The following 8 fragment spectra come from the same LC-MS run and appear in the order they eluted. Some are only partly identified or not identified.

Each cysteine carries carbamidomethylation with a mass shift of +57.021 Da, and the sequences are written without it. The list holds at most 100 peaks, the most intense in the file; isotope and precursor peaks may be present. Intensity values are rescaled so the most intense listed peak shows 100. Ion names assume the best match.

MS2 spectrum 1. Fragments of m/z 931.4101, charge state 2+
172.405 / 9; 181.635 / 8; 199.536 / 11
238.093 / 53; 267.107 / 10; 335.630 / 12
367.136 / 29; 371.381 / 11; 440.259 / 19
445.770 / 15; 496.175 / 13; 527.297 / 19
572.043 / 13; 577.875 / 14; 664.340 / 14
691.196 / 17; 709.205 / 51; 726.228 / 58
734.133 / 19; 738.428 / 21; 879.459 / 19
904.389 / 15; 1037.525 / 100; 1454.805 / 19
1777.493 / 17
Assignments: 440.259 (y4), 527.297 (y5 +S), 664.340 (y6 +H), 1037.525 (y9 +PEF), 238.093 (b2 +[Carbamyl]-GH), 367.136 (b3 +E), 496.175 (b4 +E), 726.228 (b6 +DD), 267.107 (internal-HE)
Shortlist:
#1 [Carbamyl]-GHEEDDVPEFHSHGVK - probable
Calculated mass: 1860.8027 Da
Matched intensity: 54%
Bond coverage: 8 of 15
Protein: Fibrinogen alpha chain (LOC106578169, A0A1S3N9Y0)

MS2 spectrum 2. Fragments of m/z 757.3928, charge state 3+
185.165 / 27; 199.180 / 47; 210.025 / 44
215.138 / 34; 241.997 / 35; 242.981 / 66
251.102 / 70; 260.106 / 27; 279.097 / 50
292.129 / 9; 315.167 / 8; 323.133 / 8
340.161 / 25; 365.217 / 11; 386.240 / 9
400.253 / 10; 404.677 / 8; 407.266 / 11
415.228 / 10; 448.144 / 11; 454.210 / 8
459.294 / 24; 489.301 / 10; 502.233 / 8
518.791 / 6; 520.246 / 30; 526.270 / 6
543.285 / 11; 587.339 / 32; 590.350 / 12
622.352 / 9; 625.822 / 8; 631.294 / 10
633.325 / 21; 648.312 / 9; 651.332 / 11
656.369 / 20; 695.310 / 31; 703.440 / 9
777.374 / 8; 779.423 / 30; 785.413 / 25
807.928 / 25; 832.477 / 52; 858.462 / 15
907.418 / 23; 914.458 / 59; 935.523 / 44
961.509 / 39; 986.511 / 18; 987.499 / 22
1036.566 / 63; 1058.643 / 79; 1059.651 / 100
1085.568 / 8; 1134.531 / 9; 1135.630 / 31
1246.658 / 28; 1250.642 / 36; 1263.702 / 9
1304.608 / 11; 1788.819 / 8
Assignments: 407.266 (y3 +FIK), 651.332 (y5 +ED), 779.423 (y6 +K), 935.523 (y8 +GV), 1036.566 (y9 +T), 518.791 (y9^2), 1135.630 (y10 +V), 1263.702 (y11 +Q), 520.246 (b4), 648.312 (b5 +Q), 404.677 (b6^2 +C), 907.418 (b7 +V), 454.210 (b7^2), 1134.531 (b9 +VQ), 633.325 (y5-18), 1246.658 (y11-17), 340.161 (b3-17), 502.233 (b4-18), 631.294 (b5-17), 386.240 (internal-TGVK)
Shortlist:
#1 NNKYQCVVQVTGVKEDFIK isolated at M+1 - confident
Calculated mass: 2268.1573 Da
Matched intensity: 26%
Bond coverage: 11 of 18

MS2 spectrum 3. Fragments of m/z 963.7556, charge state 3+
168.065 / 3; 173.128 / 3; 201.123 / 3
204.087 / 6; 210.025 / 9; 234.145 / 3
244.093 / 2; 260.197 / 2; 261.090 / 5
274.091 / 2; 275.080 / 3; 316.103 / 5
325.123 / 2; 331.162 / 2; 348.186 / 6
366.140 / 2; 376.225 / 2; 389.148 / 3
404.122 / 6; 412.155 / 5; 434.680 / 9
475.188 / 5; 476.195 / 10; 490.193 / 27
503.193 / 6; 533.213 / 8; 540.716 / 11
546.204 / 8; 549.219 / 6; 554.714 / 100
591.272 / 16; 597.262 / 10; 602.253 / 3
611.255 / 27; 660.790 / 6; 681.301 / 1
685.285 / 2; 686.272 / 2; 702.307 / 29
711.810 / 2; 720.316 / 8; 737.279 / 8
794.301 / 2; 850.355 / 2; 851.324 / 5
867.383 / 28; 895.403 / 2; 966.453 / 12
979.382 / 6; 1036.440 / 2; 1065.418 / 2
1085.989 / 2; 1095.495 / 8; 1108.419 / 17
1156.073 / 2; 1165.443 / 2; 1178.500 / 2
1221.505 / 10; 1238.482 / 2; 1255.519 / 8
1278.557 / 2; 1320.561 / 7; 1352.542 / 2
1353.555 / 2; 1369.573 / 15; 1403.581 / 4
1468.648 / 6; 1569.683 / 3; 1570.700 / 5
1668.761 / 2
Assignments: 234.145 (y2 +SK), 348.186 (y3 +N), 591.272 (y5 +NE), 720.316 (y6 +E), 867.383 (y7 +F), 966.453 (y8 +V), 1095.495 (y9 +E), 1255.519 (y10 +C), 1369.573 (y11 +N), 685.285 (y11^2), 1468.648 (y12 +V), 1569.683 (y13 +T), 1668.761 (y14 +V), 325.123 (b3 +[Carbamyl]-GSH), 412.155 (b4 +S), 549.219 (b5 +H), 737.279 (b7 +GM), 794.301 (b8 +G), 851.324 (b9 +G), 979.382 (b10 +Q), 490.193 (b10^2), 1108.419 (b11 +E), 554.714 (b11^2), 1221.505 (b12 +I), 611.255 (b12^2), 1320.561 (b13 +V), 660.790 (b13^2), 331.162 (y3-17), 702.307 (y6-18), 850.355 (y7-17), 1238.482 (y10-17), 1352.542 (y11-17), 546.204 (b11-17^2), 602.253 (b12-18^2), 173.128 (internal-VT-28), 201.123 (internal-VT), 244.093 (internal-EN), 275.080 (internal-NC), 389.148 (internal-CEV), 404.122 (internal-NCE), 503.193 (internal-VNCE), 1353.555 (y11-17 iso1), 1570.700 (y13 iso1)
Shortlist:
#1 [Carbamyl]-GSHSHGMGGQEIVTVNCEVFENENSK - probable
Calculated mass: 2888.2454 Da
Matched intensity: 79%
Bond coverage: 20 of 25
Protein: Fetuin B (fetub, A0A1S3KK24)

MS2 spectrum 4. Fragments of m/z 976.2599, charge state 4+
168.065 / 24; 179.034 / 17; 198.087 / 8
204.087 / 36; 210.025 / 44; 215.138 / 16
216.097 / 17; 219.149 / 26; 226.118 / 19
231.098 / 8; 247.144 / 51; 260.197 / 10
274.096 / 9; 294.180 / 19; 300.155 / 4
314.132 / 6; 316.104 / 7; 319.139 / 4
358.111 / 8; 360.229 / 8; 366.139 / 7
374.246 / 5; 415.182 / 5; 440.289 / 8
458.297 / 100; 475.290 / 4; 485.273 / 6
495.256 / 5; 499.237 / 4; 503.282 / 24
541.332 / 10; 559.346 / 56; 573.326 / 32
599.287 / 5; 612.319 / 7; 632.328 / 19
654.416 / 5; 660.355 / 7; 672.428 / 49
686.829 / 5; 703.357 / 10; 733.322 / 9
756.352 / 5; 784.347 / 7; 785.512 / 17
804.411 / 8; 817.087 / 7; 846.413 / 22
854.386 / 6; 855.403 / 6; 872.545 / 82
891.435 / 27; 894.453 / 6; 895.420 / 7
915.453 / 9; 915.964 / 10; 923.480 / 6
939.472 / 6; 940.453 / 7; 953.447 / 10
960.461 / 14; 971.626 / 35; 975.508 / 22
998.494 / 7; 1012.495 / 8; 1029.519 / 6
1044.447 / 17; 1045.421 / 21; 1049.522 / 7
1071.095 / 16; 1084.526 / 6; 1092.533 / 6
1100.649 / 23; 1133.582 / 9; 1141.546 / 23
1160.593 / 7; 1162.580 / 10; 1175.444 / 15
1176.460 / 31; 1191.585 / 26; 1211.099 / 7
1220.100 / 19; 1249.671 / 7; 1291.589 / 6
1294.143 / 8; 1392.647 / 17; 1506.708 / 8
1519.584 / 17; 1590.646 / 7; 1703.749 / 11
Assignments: 260.197 (y2 +LK), 458.297 (y4 +PT), 559.346 (y5 +T), 672.428 (y6 +L), 785.512 (y7 +I), 872.545 (y8 +S), 971.626 (y9 +V), 1100.649 (y10 +E), 503.282 (b5), 632.328 (b6 +E), 703.357 (b7 +A), 804.411 (b8 +T), 891.435 (b9 +S), 998.494 (b19^2), 1141.546 (b22^2 +TGQ), 440.289 (y4-18), 541.332 (y5-18), 654.416 (y6-18), 485.273 (b5-18), 1211.099 (b24-17^2), 475.290 (a5), 300.155 (internal-TPT), 319.139 (internal-GFN), 612.319 (internal-PMGLNV)
Shortlist:
#1 SSSKIEATSPMGLNVNLEHTGQVGFNTEVSILTPTLK isolated at M+2 - possible
#2 SSSKIEATSPMGLNVN[Deamidated]LEHTGQVGFNTEVSILTPTLK isolated at M+1 - unlikely
#3 SSSKIEATSPMGLN[Deamidated]VNLEHTGQVGFNTEVSILTPTLK isolated at M+1 - unlikely
#4 SSSKIEATSPMGLNVNLEHTGQ[Deamidated]VGFNTEVSILTPTLK isolated at M+1 - unlikely
Protein: Apolipoprotein B-100 isoform X1 (apobb.1, A0A1S3M8X5)

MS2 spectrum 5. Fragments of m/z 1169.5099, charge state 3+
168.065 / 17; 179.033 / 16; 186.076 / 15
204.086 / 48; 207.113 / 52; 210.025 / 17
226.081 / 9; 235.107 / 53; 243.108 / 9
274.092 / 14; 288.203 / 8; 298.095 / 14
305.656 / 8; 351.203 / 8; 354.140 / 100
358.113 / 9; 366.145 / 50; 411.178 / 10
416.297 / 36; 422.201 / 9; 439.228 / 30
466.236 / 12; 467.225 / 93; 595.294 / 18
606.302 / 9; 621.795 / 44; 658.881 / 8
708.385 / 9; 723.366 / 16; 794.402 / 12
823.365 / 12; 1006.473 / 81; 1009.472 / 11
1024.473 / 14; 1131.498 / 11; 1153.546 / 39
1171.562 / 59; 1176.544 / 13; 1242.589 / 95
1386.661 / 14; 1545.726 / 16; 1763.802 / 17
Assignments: 416.297 (y3 +LRK), 1242.589 (y10), 621.795 (y10^2), 1131.498 (y19^2), 235.107 (b2 +SF), 366.145 (b3 +M), 207.113 (a2), 354.140 (internal-SHE)
Shortlist:
#1 SFMMEGN[Deamidated]ADIFCLSGEWTSVPTCSHEDLRK isolated at M+1 - possible
#2 SFMMEGNADIFCLSGEWTSVPTCSHEDLRK isolated at M+2 - unlikely

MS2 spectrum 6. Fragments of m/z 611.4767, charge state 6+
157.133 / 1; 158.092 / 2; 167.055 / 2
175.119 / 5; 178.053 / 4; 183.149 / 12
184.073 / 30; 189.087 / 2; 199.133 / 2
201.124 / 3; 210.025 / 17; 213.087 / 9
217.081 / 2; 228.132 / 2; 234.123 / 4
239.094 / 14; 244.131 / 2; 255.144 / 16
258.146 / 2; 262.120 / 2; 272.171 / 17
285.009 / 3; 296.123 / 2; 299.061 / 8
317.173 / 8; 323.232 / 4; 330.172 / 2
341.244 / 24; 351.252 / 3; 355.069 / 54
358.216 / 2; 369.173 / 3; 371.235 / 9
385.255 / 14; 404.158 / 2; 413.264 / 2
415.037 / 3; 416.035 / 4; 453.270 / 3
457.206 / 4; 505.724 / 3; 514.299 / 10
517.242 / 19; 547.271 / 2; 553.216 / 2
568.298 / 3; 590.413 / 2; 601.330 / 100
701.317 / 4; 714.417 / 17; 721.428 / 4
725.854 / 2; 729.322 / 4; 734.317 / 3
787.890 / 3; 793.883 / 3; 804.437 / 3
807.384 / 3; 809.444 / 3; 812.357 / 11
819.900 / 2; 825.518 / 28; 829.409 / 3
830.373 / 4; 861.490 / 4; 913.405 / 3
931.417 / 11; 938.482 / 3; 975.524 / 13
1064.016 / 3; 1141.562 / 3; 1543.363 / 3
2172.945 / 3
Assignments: 175.119 (y1 +R), 272.171 (y2 +P), 385.255 (y3 +I), 514.299 (y4 +E), 601.330 (y5 +S), 714.417 (y6 +I), 861.490 (y7 +F), 975.524 (y8 +N), 244.131 (b2 +KD), 517.242 (b4 +LC), 729.322 (b6 +PD), 830.373 (b7 +T), 931.417 (b8 +T), 1141.562 (b10 +PL), 158.092 (y1-17), 255.144 (y2-17), 812.357 (b7-18), 913.405 (b8-18), 457.206 (b8-18^2), 189.087 (internal-DT-28), 201.124 (internal-IS), 213.087 (internal-PD), 217.081 (internal-DT), 234.123 (internal-NF-28), 258.146 (internal-EK), 262.120 (internal-NF), 453.270 (internal-PLLE), 568.298 (internal-PLLED)
Shortlist:
#1 KDLCPDTTPLLEDQIEKEFENAVNFISEIPR isolated at M+3 - probable
Calculated mass: 3659.8029 Da
Matched intensity: 49%
Bond coverage: 14 of 30
Protein: Apolipoprotein M (LOC123727780, A0ABM3D219)

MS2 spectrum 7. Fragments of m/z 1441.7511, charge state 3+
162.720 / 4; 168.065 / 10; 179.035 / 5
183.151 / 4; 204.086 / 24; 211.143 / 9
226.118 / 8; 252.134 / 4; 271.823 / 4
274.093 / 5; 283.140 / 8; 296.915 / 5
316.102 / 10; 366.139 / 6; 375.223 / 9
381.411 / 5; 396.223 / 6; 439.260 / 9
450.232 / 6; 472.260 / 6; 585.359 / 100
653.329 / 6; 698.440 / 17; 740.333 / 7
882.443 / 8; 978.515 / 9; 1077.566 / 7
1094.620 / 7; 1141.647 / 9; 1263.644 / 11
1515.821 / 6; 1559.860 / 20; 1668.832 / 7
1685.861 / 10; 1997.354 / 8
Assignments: 375.223 (y3 +VEK), 585.359 (y5 +PL), 698.440 (y6 +L), 1141.647 (y10), 1559.860 (y14), 882.443 (b7), 1685.861 (b14), 978.515 (b8-17), 1077.566 (b9-17), 1263.644 (b11-17), 1668.832 (b14-17), 183.151 (internal-LP-28), 211.143 (internal-LP), 226.118 (internal-PQ), 283.140 (internal-PQG), 396.223 (internal-PQGI)
Shortlist:
#1 QLVQHFEIVADIYEPQGIAFLDAYGTFISNELLPLVEK isolated at M+3 - possible
#2 QLVQHFEIVADIYEPQ[Deamidated]GIAFLDAYGTFISNELLPLVEK isolated at M+2 - unlikely

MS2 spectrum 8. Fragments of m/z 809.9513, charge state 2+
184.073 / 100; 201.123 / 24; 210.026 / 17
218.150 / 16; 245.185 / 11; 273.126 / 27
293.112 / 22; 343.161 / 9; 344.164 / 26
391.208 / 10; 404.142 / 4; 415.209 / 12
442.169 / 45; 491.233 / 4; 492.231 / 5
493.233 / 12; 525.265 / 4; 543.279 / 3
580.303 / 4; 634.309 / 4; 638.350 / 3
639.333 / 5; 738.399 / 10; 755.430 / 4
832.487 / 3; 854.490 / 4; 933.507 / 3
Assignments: 245.185 (y2 +LL), 201.123 (b2 +SL), 543.279 (b5 +IDN), 755.430 (b7 +LV), 854.490 (b8 +V), 525.265 (b5-18), 638.350 (b6-18), 639.333 (b6-17), 738.399 (b7-17)
Shortlist:
#1 SLIDNLVVVEYELL - probable
Calculated mass: 1617.8865 Da
Matched intensity: 18%
Bond coverage: 5 of 13
Protein: Complement component C6 (CO6, C0H9G0)

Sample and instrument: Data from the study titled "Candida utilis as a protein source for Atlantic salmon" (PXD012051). Sample source (organism): Salmo salar. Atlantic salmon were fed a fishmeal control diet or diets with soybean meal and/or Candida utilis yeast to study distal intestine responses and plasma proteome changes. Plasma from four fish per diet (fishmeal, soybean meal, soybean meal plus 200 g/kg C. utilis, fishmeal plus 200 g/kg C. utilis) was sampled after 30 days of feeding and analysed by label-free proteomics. Sample details: material: blood plasma. Protease for the digest: trypsin. Recorded on Q Exactive.